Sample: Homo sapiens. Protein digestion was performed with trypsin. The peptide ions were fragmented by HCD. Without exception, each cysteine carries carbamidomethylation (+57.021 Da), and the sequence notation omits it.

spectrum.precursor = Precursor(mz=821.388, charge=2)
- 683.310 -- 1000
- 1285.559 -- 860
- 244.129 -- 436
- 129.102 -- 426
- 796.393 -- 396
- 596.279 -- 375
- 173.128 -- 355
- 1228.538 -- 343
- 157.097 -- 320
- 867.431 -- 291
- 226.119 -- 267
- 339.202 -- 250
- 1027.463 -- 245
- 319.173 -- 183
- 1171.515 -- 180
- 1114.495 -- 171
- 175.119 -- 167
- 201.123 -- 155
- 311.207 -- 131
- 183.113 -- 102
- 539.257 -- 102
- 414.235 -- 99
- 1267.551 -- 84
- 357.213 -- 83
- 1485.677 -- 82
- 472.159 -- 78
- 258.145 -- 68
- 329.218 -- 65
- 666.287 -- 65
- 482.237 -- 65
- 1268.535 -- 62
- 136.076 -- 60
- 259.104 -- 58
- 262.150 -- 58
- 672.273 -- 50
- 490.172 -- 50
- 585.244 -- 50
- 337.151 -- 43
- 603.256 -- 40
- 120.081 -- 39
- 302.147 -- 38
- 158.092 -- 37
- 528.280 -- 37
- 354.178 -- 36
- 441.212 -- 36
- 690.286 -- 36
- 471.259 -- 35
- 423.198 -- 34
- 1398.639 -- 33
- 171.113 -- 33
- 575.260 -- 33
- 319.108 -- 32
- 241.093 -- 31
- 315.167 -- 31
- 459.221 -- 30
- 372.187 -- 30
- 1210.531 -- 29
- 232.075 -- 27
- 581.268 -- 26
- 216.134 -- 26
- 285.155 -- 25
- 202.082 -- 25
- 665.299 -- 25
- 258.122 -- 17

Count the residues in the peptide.
It has 17 residues.

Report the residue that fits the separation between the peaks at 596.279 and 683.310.
Taking the difference yields 87.031, in agreement with serine (S), residue mass 87.032.

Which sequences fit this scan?
(carb)-ISIGGGSCAISGGYGSR
Conf.: 0.99

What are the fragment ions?
- 129.102: a1
- 136.076: imm(Y)
- 157.097: b1
- 158.092: y1-NH3
- 171.113: int IG
- 173.128: int SI-CO
- 175.119: y1
- 183.113: int SI-H2O
- 201.123: int SI
- 202.082: int GGS
- 216.134: a2
- 226.119: b2-H2O
- 232.075: int CA
- 244.129: b2
- 258.145: int SIG
- 259.104: int GGGS
- 262.150: y2
- 285.155: int IGGG
- 302.147: y3-NH3
- 315.167: int SIGG
- 319.108: int SCA
- 319.173: y3
- 329.218: a3
- 339.202: b3-H2O
- 357.213: b3
- 414.235: b4
- 471.259: b5
- 482.237: y4
- 528.280: b6
- 539.257: y5
- 596.279: y6
- 665.299: y7-H2O
- 666.287: y7-NH3
- 683.310: y7
- 796.393: y8
- 867.431: y9
- 1027.463: y10
- 1114.495: y11
- 1171.515: y12
- 1210.531: y13-H2O
- 1228.538: y13
- 1267.551: y14-H2O
- 1268.535: y14-NH3
- 1285.559: y14
- 1398.639: y15
- 1485.677: y16